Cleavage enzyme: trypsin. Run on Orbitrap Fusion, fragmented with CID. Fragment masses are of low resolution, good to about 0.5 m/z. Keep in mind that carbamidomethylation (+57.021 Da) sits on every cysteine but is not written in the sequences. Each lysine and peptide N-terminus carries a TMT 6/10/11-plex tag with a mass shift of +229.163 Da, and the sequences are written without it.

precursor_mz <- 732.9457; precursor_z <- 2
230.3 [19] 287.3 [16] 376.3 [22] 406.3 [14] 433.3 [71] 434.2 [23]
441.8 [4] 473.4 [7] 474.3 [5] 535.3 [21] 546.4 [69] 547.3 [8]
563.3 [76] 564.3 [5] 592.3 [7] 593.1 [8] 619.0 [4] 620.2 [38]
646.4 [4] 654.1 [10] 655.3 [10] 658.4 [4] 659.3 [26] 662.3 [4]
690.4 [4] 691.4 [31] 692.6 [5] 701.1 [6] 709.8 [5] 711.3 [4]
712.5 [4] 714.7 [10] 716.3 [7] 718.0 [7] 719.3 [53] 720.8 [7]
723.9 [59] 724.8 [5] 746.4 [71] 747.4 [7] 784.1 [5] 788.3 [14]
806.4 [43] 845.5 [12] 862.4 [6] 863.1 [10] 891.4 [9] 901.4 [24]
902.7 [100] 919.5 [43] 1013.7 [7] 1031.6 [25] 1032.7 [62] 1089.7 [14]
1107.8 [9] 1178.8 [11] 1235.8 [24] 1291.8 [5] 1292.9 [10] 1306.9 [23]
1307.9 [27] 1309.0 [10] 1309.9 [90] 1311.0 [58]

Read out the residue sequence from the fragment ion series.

The precursor ion (m/z 732.9457, charge 2+) has a neutral mass of 1463.877 Da.

The y series goes from the C-terminus, and its starting value is water plus a proton (19.018):
y1 376.3: +357.3 = K(+229.16)
y2 433.3: +57.0 = G
y3 546.4: +113.1 = L/I
y4 659.3: +112.9 = L/I
y5 746.4: +87.1 = S
y6 845.5: +99.1 = V
y7 902.7: +57.2 = G
y8 1031.6: +128.9 = E
y9 1178.8: +147.2 = F
MH+ - last y ion: 286.1 = G with the terminal +229.16

b ions: N-terminus first, starting mass one proton (1.007):
b1 287.3: +286.3 = G with the terminal +229.16
b3 563.3: +276.0 = tentatively E + F, or E + M(+15.99), or L/I + Y, order unknown
b4 620.2: +56.9 = G
b5 719.3: +99.1 = V
b6 806.4: +87.1 = S
b7 919.5: +113.1 = L/I
b8 1032.7: +113.2 = L/I
b9 1089.7: +57.0 = G
From the final b ion to the full peptide (MH+, water subtracted): 357.2 = K(+229.16)

The matched sequence, GFEGVSILGK, has a theoretical mass of 1463.875 Da. Note that the steps do not separate L from I.

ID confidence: very high, 99%
What each peak is: 287.3 -> b1, 376.3 -> y1, 406.3 -> a2, 433.3 -> y2, 535.3 -> a3, 546.4 -> y3, 547.3 -> y3 13C, 563.3 -> b3, 564.3 -> b3 13C, 592.3 -> a4, 620.2 -> b4, 659.3 -> y4, 719.3 -> b5, 723.9 -> prec-H2O++, 746.4 -> y5, 747.4 -> y5 13C, 788.3 -> b6-H2O, 806.4 -> b6, 845.5 -> y6, 901.4 -> b7-H2O, 902.7 -> y7, 919.5 -> b7, 1013.7 -> y8-H2O, 1031.6 -> y8, 1032.7 -> b8, 1089.7 -> b9, 1178.8 -> y9